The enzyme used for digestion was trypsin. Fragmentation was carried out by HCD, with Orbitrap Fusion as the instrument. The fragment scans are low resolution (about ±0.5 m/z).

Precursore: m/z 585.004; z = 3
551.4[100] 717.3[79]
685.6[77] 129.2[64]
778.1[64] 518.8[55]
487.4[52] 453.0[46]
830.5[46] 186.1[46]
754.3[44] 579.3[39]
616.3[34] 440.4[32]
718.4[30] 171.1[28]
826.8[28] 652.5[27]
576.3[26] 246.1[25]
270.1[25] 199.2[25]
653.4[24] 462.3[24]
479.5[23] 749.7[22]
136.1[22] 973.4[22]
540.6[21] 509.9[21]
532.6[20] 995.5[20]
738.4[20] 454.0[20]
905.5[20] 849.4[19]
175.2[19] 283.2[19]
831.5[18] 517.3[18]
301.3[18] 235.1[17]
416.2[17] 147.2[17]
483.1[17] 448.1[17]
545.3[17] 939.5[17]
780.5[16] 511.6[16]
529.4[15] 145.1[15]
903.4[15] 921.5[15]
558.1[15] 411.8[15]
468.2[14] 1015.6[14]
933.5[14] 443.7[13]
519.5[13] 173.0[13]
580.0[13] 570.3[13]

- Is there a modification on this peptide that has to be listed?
  None.

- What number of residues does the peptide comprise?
  It has 17 residues.

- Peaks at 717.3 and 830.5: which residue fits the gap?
  The gap comes to 113.2. The residue that fits is leucine or isoleucine (L/I), residue mass 113.1.

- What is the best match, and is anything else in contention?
  TPGKGPTVGKITEAQLR
Certainty: 99%

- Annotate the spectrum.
  171.1 [a2], 175.2 [y1], 199.2 [b2], 416.2 [y3], 462.3 [b10^2], 487.4 [y4], 509.9 [b11-H2O^2], 518.8 [b11^2], 551.4 [y16^3], 558.1 [y10^2], 579.3 [parent-H2O^3], 616.3 [y5], 685.6 [y13^2], 717.3 [y6], 718.4 [y6 iso1], 738.4 [b8], 749.7 [y14^2], 778.1 [y15^2], 826.8 [y16^2], 830.5 [y7], 831.5 [y7 iso1], 905.5 [b10-H2O], 1015.6 [y9]

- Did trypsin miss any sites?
  2 missed: after K4 and K10.

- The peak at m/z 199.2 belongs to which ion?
  m/z: 199.2 | Ion: b2 | Description: the first 2 residues (TP), charge 1+